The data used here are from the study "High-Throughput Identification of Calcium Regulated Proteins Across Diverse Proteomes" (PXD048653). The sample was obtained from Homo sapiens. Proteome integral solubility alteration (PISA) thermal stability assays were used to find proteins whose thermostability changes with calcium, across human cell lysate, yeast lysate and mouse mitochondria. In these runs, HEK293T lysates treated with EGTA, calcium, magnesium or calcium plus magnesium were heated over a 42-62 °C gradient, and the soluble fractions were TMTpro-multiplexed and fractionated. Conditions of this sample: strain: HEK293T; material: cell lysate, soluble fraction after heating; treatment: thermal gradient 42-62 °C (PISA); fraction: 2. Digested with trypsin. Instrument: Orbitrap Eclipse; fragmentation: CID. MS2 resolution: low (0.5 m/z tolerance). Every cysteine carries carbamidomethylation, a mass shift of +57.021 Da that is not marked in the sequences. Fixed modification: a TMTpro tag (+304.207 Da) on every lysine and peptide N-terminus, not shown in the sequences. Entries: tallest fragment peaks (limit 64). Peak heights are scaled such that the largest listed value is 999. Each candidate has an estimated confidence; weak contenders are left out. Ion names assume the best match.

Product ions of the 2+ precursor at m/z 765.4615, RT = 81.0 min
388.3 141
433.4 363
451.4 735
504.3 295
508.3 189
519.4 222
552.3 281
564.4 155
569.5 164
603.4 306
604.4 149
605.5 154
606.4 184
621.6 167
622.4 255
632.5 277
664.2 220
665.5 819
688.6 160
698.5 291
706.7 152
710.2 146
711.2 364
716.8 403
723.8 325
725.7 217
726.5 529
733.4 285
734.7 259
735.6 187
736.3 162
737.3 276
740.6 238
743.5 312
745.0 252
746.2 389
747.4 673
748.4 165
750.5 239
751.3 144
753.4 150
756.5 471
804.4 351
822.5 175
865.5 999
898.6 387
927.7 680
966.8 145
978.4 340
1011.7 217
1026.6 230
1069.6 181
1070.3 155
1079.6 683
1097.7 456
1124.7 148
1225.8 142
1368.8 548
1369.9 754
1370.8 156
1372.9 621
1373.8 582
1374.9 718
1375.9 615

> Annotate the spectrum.
b1 or y1-H2O 433.4
y1 451.4
b2 504.3
y2 552.3
b3 603.4
b3 iso1 604.4
y3 665.5
b4-NH3 733.4
b4 750.5
b4 iso1 751.3
precursor-H2O++ 756.5
b5 865.5
y5 927.7
y6 1026.6
b7 1079.6
y7 1097.7

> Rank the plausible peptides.
QAVFDLTK
Estimated probability: 99%
Runners-up: none close

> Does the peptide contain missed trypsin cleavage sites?
Missed sites: 0.

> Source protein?
Centrosome-associated protein 350 (CEP350, Q5VT06), residues 2973 to 2980.

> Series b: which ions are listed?
b2, b3, b4, b5 and b7.

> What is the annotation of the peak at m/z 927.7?
The ion at m/z 927.7 is y5, corresponding to the last 5 residues (FDLTK), charge 1+.